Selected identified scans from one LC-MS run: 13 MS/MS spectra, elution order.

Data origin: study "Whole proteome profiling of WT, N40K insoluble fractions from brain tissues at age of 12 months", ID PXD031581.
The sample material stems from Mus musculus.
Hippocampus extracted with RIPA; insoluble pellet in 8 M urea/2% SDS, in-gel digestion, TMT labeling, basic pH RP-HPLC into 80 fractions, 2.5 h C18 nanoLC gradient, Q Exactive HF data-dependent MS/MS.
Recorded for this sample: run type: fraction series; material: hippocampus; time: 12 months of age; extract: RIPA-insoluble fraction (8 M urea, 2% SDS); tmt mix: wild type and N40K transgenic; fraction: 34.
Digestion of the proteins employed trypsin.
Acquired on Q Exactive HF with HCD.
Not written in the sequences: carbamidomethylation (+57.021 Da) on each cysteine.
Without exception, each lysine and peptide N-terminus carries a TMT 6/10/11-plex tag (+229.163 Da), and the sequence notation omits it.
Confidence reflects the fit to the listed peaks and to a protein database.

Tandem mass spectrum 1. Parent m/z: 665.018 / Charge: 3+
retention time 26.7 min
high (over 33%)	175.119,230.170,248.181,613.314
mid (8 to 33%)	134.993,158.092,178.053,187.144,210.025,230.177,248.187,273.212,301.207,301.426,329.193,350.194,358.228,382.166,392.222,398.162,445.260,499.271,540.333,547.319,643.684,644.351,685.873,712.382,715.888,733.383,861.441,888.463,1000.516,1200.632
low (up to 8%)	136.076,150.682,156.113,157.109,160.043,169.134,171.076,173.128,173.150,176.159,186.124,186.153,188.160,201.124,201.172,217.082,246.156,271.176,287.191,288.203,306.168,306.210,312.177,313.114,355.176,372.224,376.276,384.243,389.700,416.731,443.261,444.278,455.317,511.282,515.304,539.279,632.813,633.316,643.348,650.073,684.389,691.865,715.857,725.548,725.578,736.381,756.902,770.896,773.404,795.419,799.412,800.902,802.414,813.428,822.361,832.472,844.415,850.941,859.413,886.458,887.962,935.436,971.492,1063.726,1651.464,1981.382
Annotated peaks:
- 175.119: y1
- 288.203: y2
- 547.319: y5
- 733.383: y7
- 861.441: y8
- 715.888: y13^2
- 773.404: y14^2
- 301.207: b1
- 157.109: y1-18
- 158.092: y1-17
- 271.176: y2-17
- 372.224: y3-17
- 186.124: y3-18^2
- 443.261: y4-17
- 844.415: y8-17
- 1000.516: y9-17
- 1200.632: y11-17
- 384.243: b2-64
- 499.271: b3-64
- 613.314: b4-64
- 712.382: b5-64
- 813.428: b6-64
- 859.413: b6-18
- 273.212: a1
- 643.684: precursor-64^3
- 230.170: intact tag
Hits:
#1 AM(ox)DNVTVRQGESATLR 0.99

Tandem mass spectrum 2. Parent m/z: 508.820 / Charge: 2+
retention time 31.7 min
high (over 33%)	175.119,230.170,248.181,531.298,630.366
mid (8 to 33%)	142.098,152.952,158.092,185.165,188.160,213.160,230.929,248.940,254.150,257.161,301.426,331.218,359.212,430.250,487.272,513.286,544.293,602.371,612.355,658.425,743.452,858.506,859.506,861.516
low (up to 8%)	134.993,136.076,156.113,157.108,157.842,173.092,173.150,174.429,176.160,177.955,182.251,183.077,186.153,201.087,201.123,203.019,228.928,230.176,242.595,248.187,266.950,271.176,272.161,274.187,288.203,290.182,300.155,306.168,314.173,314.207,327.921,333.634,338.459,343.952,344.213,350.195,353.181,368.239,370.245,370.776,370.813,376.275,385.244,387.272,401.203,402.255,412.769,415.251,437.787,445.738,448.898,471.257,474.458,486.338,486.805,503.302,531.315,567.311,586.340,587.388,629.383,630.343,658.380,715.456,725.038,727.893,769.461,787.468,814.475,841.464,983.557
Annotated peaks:
- 175.119: y1
- 274.187: y2
- 387.272: y3
- 486.338: y4
- 587.388: y5
- 658.425: y6
- 359.212: b1
- 430.250: b2
- 531.298: b3
- 630.366: b4
- 743.452: b5
- 157.108: y1-18
- 158.092: y1-17
- 257.161: y2-17
- 370.245: y3-17
- 513.286: b3-18
- 612.355: b4-18
- 331.218: a1
- 402.255: a2
- 503.302: a3
- 602.371: a4
- 715.456: a5
- 173.092: internal-AT
- 185.165: internal-VL-28
- 201.123: internal-TV
- 213.160: internal-VL
- 254.150: internal-ATV-18
- 272.161: internal-ATV
- 314.207: internal-TVL
- 385.244: internal-ATVL
- 230.170: intact tag
Hits:
#1 EATVLVR 0.99

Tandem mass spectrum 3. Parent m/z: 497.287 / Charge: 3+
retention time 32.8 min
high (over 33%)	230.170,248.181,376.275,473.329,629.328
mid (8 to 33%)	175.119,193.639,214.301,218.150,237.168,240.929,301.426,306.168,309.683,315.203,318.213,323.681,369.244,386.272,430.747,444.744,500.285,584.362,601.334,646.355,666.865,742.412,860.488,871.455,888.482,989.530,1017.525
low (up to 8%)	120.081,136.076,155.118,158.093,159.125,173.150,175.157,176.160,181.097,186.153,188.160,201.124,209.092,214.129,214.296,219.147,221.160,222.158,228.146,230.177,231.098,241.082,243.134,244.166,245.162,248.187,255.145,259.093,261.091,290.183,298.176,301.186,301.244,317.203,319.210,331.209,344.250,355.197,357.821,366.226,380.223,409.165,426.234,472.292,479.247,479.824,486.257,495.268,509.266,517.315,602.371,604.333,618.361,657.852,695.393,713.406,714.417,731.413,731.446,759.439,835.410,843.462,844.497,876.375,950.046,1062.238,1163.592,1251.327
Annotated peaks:
- 376.275: y1
- 473.329: y2
- 237.168: y2^2
- 602.371: y3
- 731.413: y4
- 844.497: y5
- 386.272: b1
- 193.639: b1^2
- 517.315: b2
- 646.355: b3
- 323.681: b3^2
- 759.439: b4
- 380.223: b4^2
- 888.482: b5
- 444.744: b5^2
- 1017.525: b6
- 509.266: b6^2
- 584.362: y3-18
- 713.406: y4-18
- 500.285: b2-17
- 629.328: b3-17
- 742.412: b4-17
- 871.455: b5-17
- 618.361: a3
- 731.446: a4
- 860.488: a5
- 989.530: a6
- 231.098: internal-EE-28
- 241.082: internal-EE-18
- 243.134: internal-EI
- 259.093: internal-EE
- 261.091: internal-ME
- 230.170: intact tag
Hits:
#1 RMEIEEPK 0.99

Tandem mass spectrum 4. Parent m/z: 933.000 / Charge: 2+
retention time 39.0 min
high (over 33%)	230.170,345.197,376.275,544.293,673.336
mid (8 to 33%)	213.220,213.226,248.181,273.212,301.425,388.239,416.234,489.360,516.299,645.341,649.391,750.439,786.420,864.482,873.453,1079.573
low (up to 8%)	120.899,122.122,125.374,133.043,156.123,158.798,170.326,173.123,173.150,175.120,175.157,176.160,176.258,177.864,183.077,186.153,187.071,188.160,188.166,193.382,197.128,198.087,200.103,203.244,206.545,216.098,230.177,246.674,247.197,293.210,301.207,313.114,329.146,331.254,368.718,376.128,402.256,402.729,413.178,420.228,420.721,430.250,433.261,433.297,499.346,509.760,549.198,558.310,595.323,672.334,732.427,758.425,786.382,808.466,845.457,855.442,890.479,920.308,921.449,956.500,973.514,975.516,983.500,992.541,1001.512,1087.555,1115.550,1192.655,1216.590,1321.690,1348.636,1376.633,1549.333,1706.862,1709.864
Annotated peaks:
- 376.275: y1
- 489.360: y2
- 649.391: y3
- 750.439: y4
- 864.482: y5
- 992.541: y6
- 1079.573: y7
- 1192.655: y8
- 1321.690: y9
- 345.197: b1
- 416.234: b2
- 544.293: b3
- 673.336: b4
- 786.420: b5
- 873.453: b6
- 1001.512: b7
- 1115.550: b8
- 1376.633: b10
- 732.427: y4-18
- 975.516: y6-17
- 855.442: b6-18
- 983.500: b7-18
- 388.239: a2
- 516.299: a3
- 645.341: a4
- 758.425: a5
- 845.457: a6
- 973.514: a7
- 1087.555: a8
- 1348.636: a10
- 198.087: internal-SQ-18
- 200.103: internal-AQ
- 216.098: internal-SQ
- 329.146: internal-AQE
- 376.128: internal-NTC
- 133.043: Imm-C(cam)
- 230.170: intact tag
Hits:
#1 DAQELSQNTCIK 0.99

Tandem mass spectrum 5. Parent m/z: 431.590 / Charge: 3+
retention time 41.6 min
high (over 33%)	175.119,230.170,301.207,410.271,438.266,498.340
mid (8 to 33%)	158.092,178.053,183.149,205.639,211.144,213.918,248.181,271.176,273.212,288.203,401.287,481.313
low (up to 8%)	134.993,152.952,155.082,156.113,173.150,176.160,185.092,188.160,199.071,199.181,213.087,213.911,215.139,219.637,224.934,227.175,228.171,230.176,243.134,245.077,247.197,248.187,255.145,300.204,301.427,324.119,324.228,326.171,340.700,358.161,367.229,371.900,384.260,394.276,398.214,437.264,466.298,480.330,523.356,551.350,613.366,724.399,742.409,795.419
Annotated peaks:
- 175.119: y1
- 288.203: y2
- 401.287: y3
- 498.340: y4
- 613.366: y5
- 742.409: y6
- 301.207: b1
- 438.266: b2
- 219.637: b2^2
- 551.350: b3
- 340.700: b4^2
- 795.419: b5
- 398.214: b5^2
- 158.092: y1-17
- 271.176: y2-17
- 384.260: y3-17
- 480.330: y4-18
- 481.313: y4-17
- 724.399: y6-18
- 273.212: a1
- 410.271: a2
- 523.356: a3
- 183.149: internal-PL-28
- 185.092: internal-DP-28
- 199.181: internal-LL-28
- 211.144: internal-PL
- 213.087: internal-DP
- 215.139: internal-LE-28
- 227.175: internal-LL
- 243.134: internal-LE
- 245.077: internal-ED
- 324.228: internal-PLL
- 326.171: internal-DPL
- 358.161: internal-LED
- 230.170: intact tag
Hits:
#1 AHLEDPLLR 0.99

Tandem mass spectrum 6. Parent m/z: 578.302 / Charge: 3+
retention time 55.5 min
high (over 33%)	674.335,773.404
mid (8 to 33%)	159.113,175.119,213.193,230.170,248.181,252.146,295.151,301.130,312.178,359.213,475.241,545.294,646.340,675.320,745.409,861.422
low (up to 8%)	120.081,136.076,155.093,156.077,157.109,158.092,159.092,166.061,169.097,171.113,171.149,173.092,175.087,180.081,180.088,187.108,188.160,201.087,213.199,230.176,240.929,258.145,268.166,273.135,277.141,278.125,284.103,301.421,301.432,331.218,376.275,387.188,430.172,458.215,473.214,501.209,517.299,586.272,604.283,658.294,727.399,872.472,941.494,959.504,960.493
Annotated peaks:
- 175.119: y1
- 312.178: y2
- 475.241: y3
- 604.283: y4
- 675.320: y5
- 861.422: y7
- 960.493: y8
- 359.213: b1
- 545.294: b2
- 674.335: b3
- 773.404: b4
- 872.472: b5
- 959.504: b6
- 157.109: y1-18
- 158.092: y1-17
- 295.151: y2-17
- 458.215: y3-17
- 586.272: y4-18
- 658.294: y5-17
- 941.494: b6-18
- 331.218: a1
- 517.299: a2
- 646.340: a3
- 745.409: a4
- 159.113: internal-VS-28
- 169.097: internal-VS-18
- 171.113: internal-VA
- 173.092: internal-AE-28
- 187.108: internal-VS
- 201.087: internal-AE
- 258.145: internal-SVA
- 273.135: internal-YH-28
- 301.130: internal-YH
- 387.188: internal-SVAE
- 430.172: internal-EYH
- 501.209: internal-AEYH
- 136.076: Imm-Y
- 159.092: Imm-W
- 230.170: intact tag
Hits:
#1 EWEVVSVAEYHR 0.99

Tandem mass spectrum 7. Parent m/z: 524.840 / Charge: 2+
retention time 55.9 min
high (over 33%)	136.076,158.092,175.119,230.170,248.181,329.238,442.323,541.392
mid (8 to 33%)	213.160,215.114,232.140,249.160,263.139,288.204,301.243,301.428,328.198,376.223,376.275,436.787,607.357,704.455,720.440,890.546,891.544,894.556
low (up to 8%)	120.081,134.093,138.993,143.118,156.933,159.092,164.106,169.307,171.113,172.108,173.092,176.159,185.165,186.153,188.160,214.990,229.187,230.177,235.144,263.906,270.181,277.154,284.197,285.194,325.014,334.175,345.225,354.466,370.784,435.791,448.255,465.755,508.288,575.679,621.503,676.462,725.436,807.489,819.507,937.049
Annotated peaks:
- 175.119: y1
- 232.140: y2
- 345.225: y3
- 508.288: y4
- 607.357: y5
- 720.440: y6
- 329.238: b1
- 442.323: b2
- 541.392: b3
- 704.455: b4
- 158.092: y1-17
- 215.114: y2-17
- 328.198: y3-17
- 301.243: a1
- 676.462: a4
- 143.118: internal-LG-28
- 171.113: internal-LG
- 185.165: internal-IV-28
- 213.160: internal-IV
- 235.144: internal-VY-28
- 249.160: internal-YL-28
- 263.139: internal-VY
- 277.154: internal-YL
- 334.175: internal-YLG
- 376.223: internal-IVY
- 136.076: Imm-Y
- 230.170: intact tag
Hits:
#1 VIVYLGR 0.99

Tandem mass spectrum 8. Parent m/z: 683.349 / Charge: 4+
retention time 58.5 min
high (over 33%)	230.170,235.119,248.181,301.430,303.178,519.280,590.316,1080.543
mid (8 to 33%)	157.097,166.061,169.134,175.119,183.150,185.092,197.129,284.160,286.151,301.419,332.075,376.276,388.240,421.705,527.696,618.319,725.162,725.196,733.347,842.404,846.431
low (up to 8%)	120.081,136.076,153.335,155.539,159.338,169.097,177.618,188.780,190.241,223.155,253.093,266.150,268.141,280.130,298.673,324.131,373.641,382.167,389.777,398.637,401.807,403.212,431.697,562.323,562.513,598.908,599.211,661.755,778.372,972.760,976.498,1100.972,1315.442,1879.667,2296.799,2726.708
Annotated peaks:
- 175.119: y1
- 303.178: y2
- 618.319: y5
- 733.347: y6
- 846.431: y7
- 1080.543: y9
- 388.240: b2
- 519.280: b3
- 590.316: b4
- 842.404: b6
- 421.705: b6^2
- 286.151: y2-17
- 562.323: a4
- 157.097: internal-SP-28
- 169.134: internal-PV-28
- 185.092: internal-SP
- 197.129: internal-PV
- 235.119: internal-PH
- 253.093: internal-HD
- 266.150: internal-SPV-18
- 284.160: internal-SPV
- 324.131: internal-AHD
- 230.170: intact tag
Hits:
#1 SAMAHDPISPVLSDPHLDTVDQR 0.90

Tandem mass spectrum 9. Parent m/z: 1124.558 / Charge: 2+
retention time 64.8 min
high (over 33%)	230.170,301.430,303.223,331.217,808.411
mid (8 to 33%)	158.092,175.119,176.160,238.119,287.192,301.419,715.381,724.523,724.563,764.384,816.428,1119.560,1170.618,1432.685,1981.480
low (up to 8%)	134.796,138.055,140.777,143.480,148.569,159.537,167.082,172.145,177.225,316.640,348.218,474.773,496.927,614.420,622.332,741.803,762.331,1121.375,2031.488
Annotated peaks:
- 175.119: y1
- 622.332: y5
- 808.411: y6
- 1119.560: y9
- 1432.685: y12
- 331.217: b1
- 715.381: b5
- 816.428: b6
- 158.092: y1-17
- 303.223: a1
- 230.170: intact tag
Hits:
#1 TPSAETPSEPVDWTFAQR 0.90

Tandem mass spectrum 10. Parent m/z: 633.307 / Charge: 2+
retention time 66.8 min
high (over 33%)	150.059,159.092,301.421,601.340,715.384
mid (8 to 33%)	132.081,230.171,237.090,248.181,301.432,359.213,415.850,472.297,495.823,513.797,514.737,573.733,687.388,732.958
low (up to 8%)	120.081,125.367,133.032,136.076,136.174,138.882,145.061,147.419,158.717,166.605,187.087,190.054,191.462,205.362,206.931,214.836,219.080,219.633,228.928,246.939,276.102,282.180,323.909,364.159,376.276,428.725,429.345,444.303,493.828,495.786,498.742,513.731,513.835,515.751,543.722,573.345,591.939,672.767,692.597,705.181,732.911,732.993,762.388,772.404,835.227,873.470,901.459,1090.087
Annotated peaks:
- 150.059: y1
- 237.090: y2
- 359.213: b1
- 472.297: b2
- 601.340: b3
- 715.384: b4
- 901.459: b5
- 219.080: y2-18
- 276.102: y3-18
- 444.303: a2
- 573.345: a3
- 687.388: a4
- 873.470: a5
- 145.061: internal-GS
- 159.092: Imm-W
- 230.171: intact tag
Hits:
#1 ELENWAGSM 0.99

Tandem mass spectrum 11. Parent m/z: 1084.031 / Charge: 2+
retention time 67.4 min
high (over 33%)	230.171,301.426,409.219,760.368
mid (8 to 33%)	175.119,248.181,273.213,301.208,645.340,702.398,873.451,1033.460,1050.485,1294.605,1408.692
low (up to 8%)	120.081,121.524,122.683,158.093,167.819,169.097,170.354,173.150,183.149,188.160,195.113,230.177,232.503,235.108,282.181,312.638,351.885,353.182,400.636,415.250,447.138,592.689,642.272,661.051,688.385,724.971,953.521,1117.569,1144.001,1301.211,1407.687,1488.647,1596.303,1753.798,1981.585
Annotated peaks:
- 175.119: y1
- 409.219: y3
- 1050.485: y10
- 1294.605: y12
- 1407.687: y13
- 301.208: b1
- 415.250: b2
- 645.340: b4
- 760.368: b5
- 873.451: b6
- 1117.569: b8
- 158.093: y1-17
- 1033.460: y10-17
- 273.213: a1
- 169.097: internal-PA
- 195.113: internal-PP
- 235.108: internal-SF
- 353.182: internal-PPAS
- 120.081: Imm-F
- 230.171: intact tag
- 1408.692: y13+i
Hits:
#1 ANTEDLPFPPASSSDSFR 0.90

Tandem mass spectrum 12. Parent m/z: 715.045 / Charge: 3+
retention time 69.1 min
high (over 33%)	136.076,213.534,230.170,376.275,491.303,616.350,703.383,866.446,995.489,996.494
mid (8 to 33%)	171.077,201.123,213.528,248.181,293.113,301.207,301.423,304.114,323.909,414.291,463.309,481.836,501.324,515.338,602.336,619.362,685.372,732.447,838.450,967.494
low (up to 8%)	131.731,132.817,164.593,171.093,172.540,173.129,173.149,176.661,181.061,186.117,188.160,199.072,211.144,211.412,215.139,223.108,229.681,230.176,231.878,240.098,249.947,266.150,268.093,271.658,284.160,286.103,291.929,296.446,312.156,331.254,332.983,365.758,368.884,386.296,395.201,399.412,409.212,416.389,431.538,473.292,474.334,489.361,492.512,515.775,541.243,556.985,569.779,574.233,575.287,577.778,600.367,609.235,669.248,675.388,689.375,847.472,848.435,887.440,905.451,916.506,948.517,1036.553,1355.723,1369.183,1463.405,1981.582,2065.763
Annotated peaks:
- 376.275: y1
- 491.303: y2
- 619.362: y3
- 732.447: y4
- 847.472: y5
- 948.517: y6
- 301.207: b1
- 414.291: b2
- 501.324: b3
- 616.350: b4
- 703.383: b5
- 866.446: b6
- 995.489: b7
- 473.292: y2-18
- 602.336: y3-17
- 685.372: b5-18
- 848.435: b6-18
- 386.296: a2
- 675.388: a5
- 838.450: a6
- 967.494: a7
- 173.129: internal-LS-28
- 201.123: internal-LS
- 286.103: internal-STD-18
- 293.113: internal-YE
- 304.114: internal-STD
- 136.076: Imm-Y
- 230.170: intact tag
- 996.494: b7+i
Hits:
#1 ALSDSYELSTDLQDK 0.99

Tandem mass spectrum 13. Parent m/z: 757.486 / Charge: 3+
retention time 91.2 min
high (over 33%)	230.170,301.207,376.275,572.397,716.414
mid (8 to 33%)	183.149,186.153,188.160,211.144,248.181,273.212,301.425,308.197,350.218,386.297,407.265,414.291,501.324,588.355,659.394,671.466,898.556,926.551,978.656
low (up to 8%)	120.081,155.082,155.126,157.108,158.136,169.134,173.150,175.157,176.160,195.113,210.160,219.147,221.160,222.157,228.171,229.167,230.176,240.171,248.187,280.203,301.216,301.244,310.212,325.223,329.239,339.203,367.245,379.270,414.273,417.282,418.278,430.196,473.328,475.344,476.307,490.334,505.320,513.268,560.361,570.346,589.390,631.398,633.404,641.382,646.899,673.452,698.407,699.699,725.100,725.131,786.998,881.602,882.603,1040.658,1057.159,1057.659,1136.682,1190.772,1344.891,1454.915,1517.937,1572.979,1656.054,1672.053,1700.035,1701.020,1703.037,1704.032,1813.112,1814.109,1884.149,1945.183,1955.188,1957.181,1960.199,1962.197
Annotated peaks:
- 376.275: y1
- 475.344: y2
- 572.397: y3
- 671.466: y4
- 881.602: y6
- 978.656: y7
- 1344.891: y10
- 301.207: b1
- 414.291: b2
- 501.324: b3
- 588.355: b4
- 659.394: b5
- 716.414: b6
- 926.551: b8
- 1136.682: b10
- 646.899: b11^2
- 898.556: b16^2
- 570.346: b4-18
- 641.382: b5-18
- 698.407: b6-18
- 273.212: a1
- 386.297: a2
- 473.328: a3
- 560.361: a4
- 631.398: a5
- 155.082: internal-GP
- 183.149: internal-PI-28
- 195.113: internal-PP
- 211.144: internal-PI
- 308.197: internal-PIP
- 310.212: internal-PIV
- 339.203: internal-AGPI
- 367.245: internal-PIR
- 407.265: internal-PPIV
- 230.170: intact tag
Hits:
#1 ALSSAGPIPIRPPIVPVK 0.99